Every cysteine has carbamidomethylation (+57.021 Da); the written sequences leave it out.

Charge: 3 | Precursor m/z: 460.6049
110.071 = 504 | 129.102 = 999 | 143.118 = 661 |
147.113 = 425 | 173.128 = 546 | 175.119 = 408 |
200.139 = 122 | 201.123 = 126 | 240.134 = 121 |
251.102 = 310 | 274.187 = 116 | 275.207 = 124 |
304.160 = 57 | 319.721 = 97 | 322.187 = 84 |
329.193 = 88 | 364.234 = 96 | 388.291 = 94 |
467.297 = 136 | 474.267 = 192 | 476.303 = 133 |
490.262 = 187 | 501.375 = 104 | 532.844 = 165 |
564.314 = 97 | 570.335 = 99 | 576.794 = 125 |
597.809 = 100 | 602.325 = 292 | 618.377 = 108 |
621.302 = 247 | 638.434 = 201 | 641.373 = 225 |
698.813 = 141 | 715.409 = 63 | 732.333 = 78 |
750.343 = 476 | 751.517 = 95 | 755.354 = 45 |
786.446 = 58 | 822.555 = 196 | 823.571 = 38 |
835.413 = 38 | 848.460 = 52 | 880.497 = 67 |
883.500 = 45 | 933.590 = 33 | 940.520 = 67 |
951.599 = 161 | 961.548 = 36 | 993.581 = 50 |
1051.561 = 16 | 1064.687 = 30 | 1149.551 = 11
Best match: GSGNLEAIHIIKK
Est. probability: 99%
Alternative assignments: none
Modifications: none
Molecular formula: C61H106N18O18
Calculated monoisotopic mass: 1378.7932 Da
Precursor mass error: -0.3 ppm
Species: Homo sapiens
Measured neutral mass: 1378.793 Da
Order not shown by the fragments: G1-S2, G3-N4
Fragment ions: y1 at 147.113, y2 at 275.207, y3 at 388.291, y4 at 501.375, y5 at 638.434, y5²⁺ at 319.721, y6 at 751.517, y7 at 822.555, y8 at 951.599, y8²⁺ at 476.303, y9 at 1064.687, y9²⁺ at 532.844, y11²⁺ at 618.377, y1-H2O at 129.102, y8-H2O at 933.590, y8-H2O²⁺ at 467.297, int AIH at 322.187, int IHI at 364.234, immonium H at 110.071

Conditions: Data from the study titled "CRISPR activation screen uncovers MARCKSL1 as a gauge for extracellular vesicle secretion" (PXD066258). Biological source: Homo sapiens. The sample was digested using trypsin. Tandem mass spectra were obtained by HCD.